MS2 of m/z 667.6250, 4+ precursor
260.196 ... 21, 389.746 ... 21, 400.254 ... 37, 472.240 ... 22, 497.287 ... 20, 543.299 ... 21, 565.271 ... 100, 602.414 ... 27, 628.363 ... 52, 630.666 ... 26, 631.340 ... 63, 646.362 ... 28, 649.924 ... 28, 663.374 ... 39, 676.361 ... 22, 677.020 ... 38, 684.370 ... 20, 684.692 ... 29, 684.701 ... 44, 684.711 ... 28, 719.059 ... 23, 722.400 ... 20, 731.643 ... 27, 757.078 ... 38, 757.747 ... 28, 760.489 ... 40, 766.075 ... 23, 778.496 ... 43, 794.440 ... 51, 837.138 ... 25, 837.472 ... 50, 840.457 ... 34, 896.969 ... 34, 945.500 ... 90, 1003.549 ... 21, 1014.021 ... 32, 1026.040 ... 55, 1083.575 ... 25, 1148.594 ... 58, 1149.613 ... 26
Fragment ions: 260.196 [y2] | 389.746 [b7^2] | 400.254 [b4] | 630.666 [y16^3] | 663.374 [parent-NH3^4] | 676.361 [y17^3] | 684.370 [b18^3] | 684.701 [b18^3+i] | 719.059 [y18^3] | 760.489 [b7-H2O] | 778.496 [b7] | 794.440 [y20^3] | 837.138 [y21^3] | 837.472 [y21^3+i] | 896.969 [y15^2] | 945.500 [y16^2] | 1014.021 [y17^2] | 1026.040 [b18^2]
Likeliest peptide: SAKIIKHPNFNSRTLNNDIMLIK
Estimated probability: 90%
Lower-ranked matches: none
Modified residues: none
Molecular formula: C118H199N35O33S
Intensity explained: 47%
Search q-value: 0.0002
Observed mass: 2666.471 Da

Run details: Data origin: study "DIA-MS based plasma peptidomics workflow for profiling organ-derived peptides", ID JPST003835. The biological material was derived from Mus musculus. Proteolytic digestion was not part of the sample preparation. The data come from timsTOF HT.